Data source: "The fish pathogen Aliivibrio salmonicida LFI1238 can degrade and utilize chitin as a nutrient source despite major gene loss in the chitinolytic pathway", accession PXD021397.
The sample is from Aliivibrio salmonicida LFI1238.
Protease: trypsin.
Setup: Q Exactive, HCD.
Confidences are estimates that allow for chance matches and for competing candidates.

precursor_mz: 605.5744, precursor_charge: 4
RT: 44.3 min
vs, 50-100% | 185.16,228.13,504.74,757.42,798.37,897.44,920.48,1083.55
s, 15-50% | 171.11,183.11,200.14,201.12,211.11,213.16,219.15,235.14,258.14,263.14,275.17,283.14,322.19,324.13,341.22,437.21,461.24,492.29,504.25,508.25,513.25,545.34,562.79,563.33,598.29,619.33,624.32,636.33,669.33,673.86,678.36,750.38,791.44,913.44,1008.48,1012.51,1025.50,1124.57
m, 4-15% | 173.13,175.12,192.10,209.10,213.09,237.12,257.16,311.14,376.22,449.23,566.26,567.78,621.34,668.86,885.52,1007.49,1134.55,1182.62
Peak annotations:
  171.11 b2
  185.16 int. VL-CO
  200.14 int. VQ-CO
  209.10 int. HA
  213.16 int. VL
  228.13 int. VQ
  235.14 int. YV-CO
  257.16 y2-H2O
  258.14 y2-NH3
  263.14 int. YV
  275.17 y2
  322.19 int. ALH
  324.13 int. HAD
  341.22 int. LVQ
  376.22 int. YVL
  437.21 int. LHAD
  449.23 y8^2+
  461.24 y4
  492.29 b5
  504.25 y9-H2O^2+
  504.74 y9-NH3^2+
  513.25 y9^2+
  562.79 y10^2+
  563.33 b6
  598.29 y5
  619.33 y11^2+
  668.86 y12^2+
  669.33 y6
  678.36 b7
  791.44 b8
  798.37 y7
  897.44 y8
  920.48 b9
  1007.49 y9-H2O
  1008.48 y9-NH3
  1025.50 y9
  1083.55 b10
  1124.57 y10
  1182.62 b11
Shortlist:
1. AVALHADLEYVLVQVEAHGEQK | 99%
Theoretical neutral mass: 2418.2543 Da
Error: +5.9 ppm
Intensity explained: 73%
Backbone bonds with an ion: 16 of 21
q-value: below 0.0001
From protein: Isoleucine--tRNA ligase (ileS, B6EMY6)
Location: 255-276
Protein's organism: Aliivibrio salmonicida
Neutral mass: 2418.268 Da
Residues the ladder does not order: A1-V2, A3-H5, G19-E20, Q21-K22